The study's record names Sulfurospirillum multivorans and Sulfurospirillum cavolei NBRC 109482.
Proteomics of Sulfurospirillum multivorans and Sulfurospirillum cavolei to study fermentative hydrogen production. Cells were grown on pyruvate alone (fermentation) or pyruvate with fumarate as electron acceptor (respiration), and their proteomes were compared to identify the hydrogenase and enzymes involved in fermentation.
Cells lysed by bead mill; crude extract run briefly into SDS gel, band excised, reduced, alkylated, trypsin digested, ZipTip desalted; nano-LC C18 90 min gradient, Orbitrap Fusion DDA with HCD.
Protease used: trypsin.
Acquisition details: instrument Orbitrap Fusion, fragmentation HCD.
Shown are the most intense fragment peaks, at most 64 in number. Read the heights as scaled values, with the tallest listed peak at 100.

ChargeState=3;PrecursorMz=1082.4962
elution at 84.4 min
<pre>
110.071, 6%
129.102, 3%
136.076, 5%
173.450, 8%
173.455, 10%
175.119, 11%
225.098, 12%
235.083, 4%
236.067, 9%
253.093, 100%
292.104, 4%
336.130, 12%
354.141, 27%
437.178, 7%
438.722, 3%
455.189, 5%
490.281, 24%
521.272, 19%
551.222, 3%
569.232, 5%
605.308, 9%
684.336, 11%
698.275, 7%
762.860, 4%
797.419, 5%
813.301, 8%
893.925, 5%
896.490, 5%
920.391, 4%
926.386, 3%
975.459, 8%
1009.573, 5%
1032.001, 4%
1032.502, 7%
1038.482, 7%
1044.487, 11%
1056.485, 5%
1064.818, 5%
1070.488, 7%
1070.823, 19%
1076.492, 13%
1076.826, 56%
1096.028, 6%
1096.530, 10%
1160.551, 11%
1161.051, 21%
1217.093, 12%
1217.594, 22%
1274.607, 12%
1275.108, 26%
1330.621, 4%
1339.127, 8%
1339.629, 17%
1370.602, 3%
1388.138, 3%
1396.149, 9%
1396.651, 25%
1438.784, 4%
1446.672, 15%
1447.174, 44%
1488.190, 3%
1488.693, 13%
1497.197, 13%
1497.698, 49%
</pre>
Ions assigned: y1+ +R = 175.119, y4+ +AMI = 490.281, y5+ +D = 605.308, y7++ +RD = 438.722, y12++ = 762.860, y14++ +YV = 893.925, y15++ +Y = 975.459, y16++ +L = 1032.001, y17++ +Q = 1096.028, y18++ +E = 1160.551, y19++ +I = 1217.093, y20++ +D = 1274.607, y21++ +E = 1339.127, y22++ +N = 1396.149, y23++ +T = 1446.672, y24++ +T = 1497.197, b2+ +DH = 253.093, b3+ +T = 354.141, b4+ +T = 455.189, b5+ +N = 569.232, b6+ +E = 698.275, b7+ +D = 813.301, b8+ +I = 926.386, y21-NH3++ = 1330.621, y24-H2O++ = 1488.190, y24-NH3++ = 1488.693, b2-H2O+ = 235.083, b3-H2O+ = 336.130, b4-H2O+ = 437.178, b5-H2O+ = 551.222, a2+ = 225.098, p-H2O+++ = 1076.492, p-NH3+++ = 1076.826, immonium H = 110.071, immonium Y = 136.076, y16++ M+1 = 1032.502, y17++ M+1 = 1096.530, y18++ M+1 = 1161.051, y19++ M+1 = 1217.594, y20++ M+1 = 1275.108, y21++ M+1 = 1339.629, y22++ M+1 = 1396.651, y23++ M+1 = 1447.174
Interpretation: DHTTNEDIEQLYYVINEYERDDAMIR (prob. 0.99)
Elemental formula: C139H209N37O51S
Monoisotopic mass: 3244.4619 Da
Precursor mass error: +1.5 ppm
Matched intensity: 76%
From protein: RNA helicase (SMUL_2938, A0AA86APR5)
Location: 219-244
Species: Sulfurospirillum multivorans
Order taken from the database: D1-H2, Y13-V14, I15-E19, R20-D21, A23-I25